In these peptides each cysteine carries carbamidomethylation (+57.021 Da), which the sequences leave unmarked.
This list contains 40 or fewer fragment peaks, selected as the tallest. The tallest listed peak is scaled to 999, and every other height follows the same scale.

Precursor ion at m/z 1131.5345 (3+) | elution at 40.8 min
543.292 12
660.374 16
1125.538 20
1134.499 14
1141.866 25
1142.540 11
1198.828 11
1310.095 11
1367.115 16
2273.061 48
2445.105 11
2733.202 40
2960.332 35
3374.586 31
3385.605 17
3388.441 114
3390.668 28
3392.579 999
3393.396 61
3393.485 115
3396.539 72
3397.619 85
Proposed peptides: {"VFSVGAVDSSGNPSSFTSYGPNSAGM[+15.9949]IKPDGSTR": "tentative, 60%"}
Observed mass: 3391.582 Da
Fragment ions: y22 (2273.061), y27 (2733.202), y27++ (1367.115), y30 (2960.332), b7 (660.374), b6-H2O (543.292), parent-H2O+++ (1125.538), parent (3392.579)

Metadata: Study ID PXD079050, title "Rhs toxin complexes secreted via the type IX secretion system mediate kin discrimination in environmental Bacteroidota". The sample was taken from Chryseobacterium nematophagum. Experimental condition: material: culture supernatant (secreted proteins); genotype: wild type; time: overnight culture; extract: TCA precipitation. Peptides were produced with trypsin as the protease. Which instrument? timsTOF HT.